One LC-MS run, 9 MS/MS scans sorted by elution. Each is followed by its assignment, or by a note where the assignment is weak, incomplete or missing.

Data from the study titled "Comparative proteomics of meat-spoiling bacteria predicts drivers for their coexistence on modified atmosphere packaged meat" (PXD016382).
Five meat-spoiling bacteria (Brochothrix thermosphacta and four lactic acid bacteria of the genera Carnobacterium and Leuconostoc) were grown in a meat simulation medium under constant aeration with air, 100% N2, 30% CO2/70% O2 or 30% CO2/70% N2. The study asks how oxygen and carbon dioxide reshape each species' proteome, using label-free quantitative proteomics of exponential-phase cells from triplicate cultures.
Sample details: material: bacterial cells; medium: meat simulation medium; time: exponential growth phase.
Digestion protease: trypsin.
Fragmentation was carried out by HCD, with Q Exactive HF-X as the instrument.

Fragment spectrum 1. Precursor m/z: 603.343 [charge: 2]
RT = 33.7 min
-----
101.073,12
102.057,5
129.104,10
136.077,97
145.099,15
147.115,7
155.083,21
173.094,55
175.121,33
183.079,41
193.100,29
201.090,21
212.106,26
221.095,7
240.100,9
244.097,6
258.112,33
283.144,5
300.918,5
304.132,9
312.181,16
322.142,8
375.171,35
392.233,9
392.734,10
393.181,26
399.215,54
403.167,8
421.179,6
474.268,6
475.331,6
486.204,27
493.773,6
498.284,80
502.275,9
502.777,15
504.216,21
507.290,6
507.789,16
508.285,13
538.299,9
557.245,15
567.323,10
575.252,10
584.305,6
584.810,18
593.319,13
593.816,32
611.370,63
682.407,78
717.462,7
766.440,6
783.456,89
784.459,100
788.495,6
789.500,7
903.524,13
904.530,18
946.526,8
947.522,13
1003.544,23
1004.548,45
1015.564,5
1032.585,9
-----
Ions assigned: y1 = 147.12; y4 = 475.33; y6 = 717.46; y7 = 788.50; y8 = 903.52; b2 = 173.09; y1-H2O = 129.10; y9-H2O^2 = 507.29; y9-NH3^2 = 507.79; b2-H2O = 155.08; b3-H2O = 283.14; a2 = 145.10; Q immonium = 101.07; E immonium = 102.06; y7 iso1 = 789.50; y8 iso1 = 904.53
Candidate: ATQDALESLKK at M+2 (highly likely, 85%)
Calculated monoisotopic mass: 1202.6507 Da
Backbone bonds with an ion: 6 of 10

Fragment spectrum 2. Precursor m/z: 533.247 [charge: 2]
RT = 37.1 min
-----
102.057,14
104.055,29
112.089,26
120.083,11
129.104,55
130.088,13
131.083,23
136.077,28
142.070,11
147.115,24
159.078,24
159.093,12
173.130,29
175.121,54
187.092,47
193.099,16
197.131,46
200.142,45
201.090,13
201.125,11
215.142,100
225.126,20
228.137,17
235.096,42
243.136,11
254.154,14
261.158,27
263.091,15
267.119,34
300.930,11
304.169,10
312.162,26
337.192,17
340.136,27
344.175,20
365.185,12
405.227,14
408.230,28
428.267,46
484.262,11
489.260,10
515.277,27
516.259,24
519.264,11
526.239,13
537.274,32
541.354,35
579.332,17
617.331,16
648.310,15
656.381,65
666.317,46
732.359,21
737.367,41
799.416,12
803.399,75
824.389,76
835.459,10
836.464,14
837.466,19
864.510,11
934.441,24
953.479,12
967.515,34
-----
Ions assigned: y1 = 175.12; y2 = 304.17; y5 = 617.33; y6 = 732.36; y7 = 803.40; y8 = 934.44; b2 = 263.09; a2 = 235.10; E immonium = 102.06; M immonium = 104.06; R-NH3 immonium = 112.09
Candidate: MMADEIAER (almost certain, 99%)
Calculated monoisotopic mass: 1064.4631 Da
Backbone bonds with an ion: 6 of 8

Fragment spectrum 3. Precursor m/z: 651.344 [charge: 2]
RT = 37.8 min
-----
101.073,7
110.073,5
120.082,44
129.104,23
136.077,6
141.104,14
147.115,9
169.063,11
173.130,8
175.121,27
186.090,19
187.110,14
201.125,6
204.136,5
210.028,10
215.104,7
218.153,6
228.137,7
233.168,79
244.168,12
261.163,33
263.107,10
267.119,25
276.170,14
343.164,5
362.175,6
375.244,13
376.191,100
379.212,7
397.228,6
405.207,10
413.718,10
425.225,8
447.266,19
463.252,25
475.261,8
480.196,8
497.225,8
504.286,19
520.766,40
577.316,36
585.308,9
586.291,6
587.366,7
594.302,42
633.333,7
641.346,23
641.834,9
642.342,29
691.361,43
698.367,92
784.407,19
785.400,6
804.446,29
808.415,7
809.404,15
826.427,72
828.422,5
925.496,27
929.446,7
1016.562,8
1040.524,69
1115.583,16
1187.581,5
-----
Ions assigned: y1 = 175.12; y2 = 276.17; y3 = 375.24; y4 = 504.29; y5 = 641.35; y6 = 698.37; y7 = 826.43; y7^2 = 413.72; y8 = 925.50; y8^2 = 463.25; y9 = 1040.52; y9^2 = 520.77; y10^2 = 594.30; b2 = 261.16; b3 = 376.19; b4 = 475.26; y7-H2O = 808.42; y7-NH3 = 809.40; y7-NH3^2 = 405.21; b5-H2O = 585.31; b5-NH3 = 586.29; a2 = 233.17; a4 = 447.27; precursor-H2O^2 = 641.83; int VT-CO = 173.13; int QG = 186.09; int DV-CO = 187.11; int VT = 201.13; int DV = 215.10; int VQ = 228.14; int FD = 263.11; int DVQ = 343.16; int FDV = 362.18; Q immonium = 101.07; H immonium = 110.07; F immonium = 120.08; precursor-H2O^2 iso1 = 642.34
Candidate: LFDVQGHEVTR at M+1 (almost certain, 99%)
Calculated monoisotopic mass: 1299.6571 Da
Backbone bonds with an ion: 10 of 10

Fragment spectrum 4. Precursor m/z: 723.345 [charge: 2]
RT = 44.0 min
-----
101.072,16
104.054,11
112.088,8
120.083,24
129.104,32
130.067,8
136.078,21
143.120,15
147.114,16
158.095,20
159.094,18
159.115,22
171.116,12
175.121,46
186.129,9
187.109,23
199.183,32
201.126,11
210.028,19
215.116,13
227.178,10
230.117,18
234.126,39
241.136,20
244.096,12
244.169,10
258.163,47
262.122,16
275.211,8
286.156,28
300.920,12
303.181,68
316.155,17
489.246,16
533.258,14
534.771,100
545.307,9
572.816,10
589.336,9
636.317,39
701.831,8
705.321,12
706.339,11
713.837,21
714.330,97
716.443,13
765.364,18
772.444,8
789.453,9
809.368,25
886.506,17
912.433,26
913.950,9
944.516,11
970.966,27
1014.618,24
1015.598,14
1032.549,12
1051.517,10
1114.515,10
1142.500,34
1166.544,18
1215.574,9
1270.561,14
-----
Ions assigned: y1 = 175.12; y3 = 303.18; y5 = 489.25; y6 = 636.32; y7 = 765.36; y8 = 912.43; y9^2 = 534.77; b2 = 262.12; b4 = 533.26; b6 = 809.37; b9 = 1142.50; b11 = 1270.56; y1-NH3 = 158.10; y2-NH3 = 215.12; y3-NH3 = 286.16; y9-NH3 = 1051.52; y10-NH3 = 1166.54; a2 = 234.13; a9 = 1114.52; precursor-H2O^2 = 713.84; precursor-NH3^2 = 714.33; R-NH3 immonium = 112.09; F immonium = 120.08
Candidate: NFDRFEFGEAGR at M+1 (almost certain, 99%)
Calculated monoisotopic mass: 1443.6531 Da
Backbone bonds with an ion: 8 of 11

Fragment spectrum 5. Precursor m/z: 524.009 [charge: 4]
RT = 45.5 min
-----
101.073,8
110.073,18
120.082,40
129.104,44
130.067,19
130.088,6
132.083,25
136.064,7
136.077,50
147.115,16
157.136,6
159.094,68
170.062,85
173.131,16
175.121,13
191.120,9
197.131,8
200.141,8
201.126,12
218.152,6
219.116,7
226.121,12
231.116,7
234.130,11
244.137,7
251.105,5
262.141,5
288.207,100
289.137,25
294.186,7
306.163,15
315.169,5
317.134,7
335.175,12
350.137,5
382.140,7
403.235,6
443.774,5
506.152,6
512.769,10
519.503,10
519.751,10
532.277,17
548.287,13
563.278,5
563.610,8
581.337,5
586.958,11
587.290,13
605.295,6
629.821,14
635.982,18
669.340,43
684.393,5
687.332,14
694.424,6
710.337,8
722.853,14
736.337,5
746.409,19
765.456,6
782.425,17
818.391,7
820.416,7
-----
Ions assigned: y1 = 175.12; y2 = 288.21; y3 = 403.24; y4 = 532.28; y5 = 669.34; y5^2 = 335.18; y6 = 782.43; y8^2 = 512.77; y9^2 = 548.29; y10^2 = 629.82; y11^2 = 687.33; y12^2 = 722.85; y14^3 = 563.28; y15^3 = 586.96; y16^3 = 635.98; a2 = 306.16; precursor-NH3^4 = 519.50; int FA-CO = 191.12; int KA = 200.14; int FA = 219.12; int ADK = 315.17; int ADY = 350.14; int HED = 382.14; Q immonium = 101.07; H immonium = 110.07; F immonium = 120.08; Y immonium = 136.08; W immonium = 159.09; precursor-NH3^4 iso1 = 519.75; y14^3 iso1 = 563.61; y15^3 iso1 = 587.29
Candidate: WFADKADYANQLHEDLR at M+1 (almost certain, 99%)
Calculated monoisotopic mass: 2090.9810 Da
Backbone bonds with an ion: 14 of 16

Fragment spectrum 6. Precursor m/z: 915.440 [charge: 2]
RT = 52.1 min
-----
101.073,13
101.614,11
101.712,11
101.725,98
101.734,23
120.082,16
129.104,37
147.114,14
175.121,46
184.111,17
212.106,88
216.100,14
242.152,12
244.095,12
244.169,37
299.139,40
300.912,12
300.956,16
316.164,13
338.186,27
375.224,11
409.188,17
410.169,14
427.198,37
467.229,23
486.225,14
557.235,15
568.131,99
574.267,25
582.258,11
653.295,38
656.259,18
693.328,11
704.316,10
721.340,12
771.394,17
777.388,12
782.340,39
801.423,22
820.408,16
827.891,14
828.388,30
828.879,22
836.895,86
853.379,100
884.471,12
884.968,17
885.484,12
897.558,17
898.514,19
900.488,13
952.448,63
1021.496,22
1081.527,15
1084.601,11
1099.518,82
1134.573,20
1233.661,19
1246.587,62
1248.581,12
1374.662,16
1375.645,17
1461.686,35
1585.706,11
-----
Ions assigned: y1 = 175.12; y2 = 338.19; y3 = 467.23; y4 = 582.26; y5 = 653.30; y6 = 782.34; y7 = 853.38; y8 = 952.45; y9 = 1099.52; y10 = 1246.59; y12 = 1461.69; y14^2 = 836.90; y14-H2O^2 = 827.89; a2 = 129.10; int PNS = 299.14; int PNSQ = 427.20; int PNSQF = 574.27; int PNSQFF = 721.34; Q immonium = 101.07; F immonium = 120.08; y14-H2O^2 iso1 = 828.39
Candidate: GVPNSQFFVAEADEYR at M+1 (almost certain, 99%)
Calculated monoisotopic mass: 1827.8428 Da
Backbone bonds with an ion: 12 of 15

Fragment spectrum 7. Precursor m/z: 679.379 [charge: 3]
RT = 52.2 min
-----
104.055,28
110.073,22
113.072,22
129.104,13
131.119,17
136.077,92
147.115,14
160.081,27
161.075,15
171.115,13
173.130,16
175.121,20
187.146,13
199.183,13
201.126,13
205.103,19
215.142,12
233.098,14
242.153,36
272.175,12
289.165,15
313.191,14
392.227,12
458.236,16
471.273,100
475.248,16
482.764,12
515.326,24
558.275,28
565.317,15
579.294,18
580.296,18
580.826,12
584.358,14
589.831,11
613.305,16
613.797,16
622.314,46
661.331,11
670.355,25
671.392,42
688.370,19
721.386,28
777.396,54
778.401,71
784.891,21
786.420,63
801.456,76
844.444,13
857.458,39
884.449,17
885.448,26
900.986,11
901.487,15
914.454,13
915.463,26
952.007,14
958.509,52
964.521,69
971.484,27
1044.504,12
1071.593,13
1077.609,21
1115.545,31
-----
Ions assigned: y1 = 175.12; y4 = 471.27; y5 = 584.36; y6 = 671.39; y7 = 786.42; y8 = 857.46; y9 = 958.51; y10 = 1071.59; b6 = 688.37; b7 = 801.46; b8 = 964.52; b8^2 = 482.76; b9 = 1077.61; b10^2 = 589.83; b6-H2O = 670.36; b7-H2O^2 = 392.23; b10-H2O^2 = 580.83; int IS-CO = 173.13; int TI-CO = 187.15; int IS = 201.13; int TI = 215.14; Y immonium = 136.08
Candidate: RETTISLYLTADSLPQAR at M+1 (almost certain, 99%)
Calculated monoisotopic mass: 2034.0746 Da
Backbone bonds with an ion: 10 of 17

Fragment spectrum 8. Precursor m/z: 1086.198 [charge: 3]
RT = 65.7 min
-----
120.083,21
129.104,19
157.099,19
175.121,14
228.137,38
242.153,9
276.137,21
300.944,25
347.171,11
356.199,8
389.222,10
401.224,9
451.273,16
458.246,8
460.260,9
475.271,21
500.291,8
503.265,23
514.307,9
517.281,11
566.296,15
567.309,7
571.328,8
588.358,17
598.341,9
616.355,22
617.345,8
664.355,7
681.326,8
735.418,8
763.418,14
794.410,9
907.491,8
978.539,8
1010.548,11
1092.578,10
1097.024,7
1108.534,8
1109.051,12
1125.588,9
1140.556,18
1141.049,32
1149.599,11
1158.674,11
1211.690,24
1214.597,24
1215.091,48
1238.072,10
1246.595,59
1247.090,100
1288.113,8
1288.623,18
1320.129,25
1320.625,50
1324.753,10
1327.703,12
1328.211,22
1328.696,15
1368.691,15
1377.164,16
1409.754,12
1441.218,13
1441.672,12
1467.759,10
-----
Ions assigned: y1 = 175.12; y3 = 451.27; y4 = 566.30; y5 = 681.33; y6 = 794.41; y7 = 907.49; y8 = 978.54; y9 = 1125.59; y11 = 1368.69; y12 = 1467.76; y18^2 = 1097.02; y19^2 = 1140.56; y21^2 = 1246.60; y22^2 = 1320.13; b2 = 157.10; b3 = 228.14; b6 = 503.27; b7 = 616.36; b8 = 763.42; y21-NH3^2 = 1238.07; y22-CH4SO^2 = 1288.11; b7-H2O = 598.34; a2 = 129.10; a6 = 475.27; a7 = 588.36; int GAL = 242.15; int AFG = 276.14; int FGAL = 389.22; F immonium = 120.08; y19^2 iso1 = 1141.05; y21^2 iso1 = 1247.09; y22-CH4SO^2 iso1 = 1288.62; y22^2 iso1 = 1320.63
Candidate: GVAFGALFPDSPDTM[Oxidation]HQVNEFALLDDLYR at M+2 (more likely than not, 70%); else GVAFGALFPDSPDTM[Oxidation]HQ[Deamidated]VNEFALLDDLYR at M+1 (less likely, 25%)
Either deamidation, or the instrument picked a heavier isotope.

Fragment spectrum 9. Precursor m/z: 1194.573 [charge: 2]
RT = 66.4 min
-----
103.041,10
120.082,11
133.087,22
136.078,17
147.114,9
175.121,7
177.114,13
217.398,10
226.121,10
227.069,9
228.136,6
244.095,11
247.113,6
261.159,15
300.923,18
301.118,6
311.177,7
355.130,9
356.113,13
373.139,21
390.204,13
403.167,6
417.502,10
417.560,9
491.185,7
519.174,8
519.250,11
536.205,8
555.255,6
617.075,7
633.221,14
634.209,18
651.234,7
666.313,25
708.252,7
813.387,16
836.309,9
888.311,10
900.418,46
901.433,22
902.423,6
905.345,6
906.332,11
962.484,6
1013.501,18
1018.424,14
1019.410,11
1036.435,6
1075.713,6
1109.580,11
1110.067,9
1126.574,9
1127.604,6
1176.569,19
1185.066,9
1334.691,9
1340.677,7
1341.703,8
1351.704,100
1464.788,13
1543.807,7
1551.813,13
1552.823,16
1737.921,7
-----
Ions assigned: y1 = 147.11; y2 = 261.16; y3 = 390.20; y4 = 519.25; y5 = 666.31; y6 = 813.39; y7 = 900.42; y8 = 1013.50; y9 = 1126.57; y11 = 1351.70; y12 = 1464.79; y13 = 1551.81; b2 = 244.10; b3 = 373.14; b4 = 536.21; b5 = 651.23; b6 = 708.25; b7 = 836.31; b9 = 1036.44; y9-NH3 = 1109.58; y11-NH3 = 1334.69; b2-NH3 = 227.07; b3-H2O = 355.13; b3-NH3 = 356.11; b4-NH3 = 519.17; b5-H2O = 633.22; b5-NH3 = 634.21; b8-H2O = 905.35; b8-NH3 = 906.33; b9-H2O = 1018.42; b9-NH3 = 1019.41; precursor-H2O^2 = 1185.07; int PQ = 226.12; int DGQ = 301.12; F immonium = 120.08; Y immonium = 136.08; y13 iso1 = 1552.82
Candidate: QDEYDGQSLPQLLSFFEENK at M+1 (almost certain, 99%)
Calculated monoisotopic mass: 2386.0965 Da
Backbone bonds with an ion: 17 of 19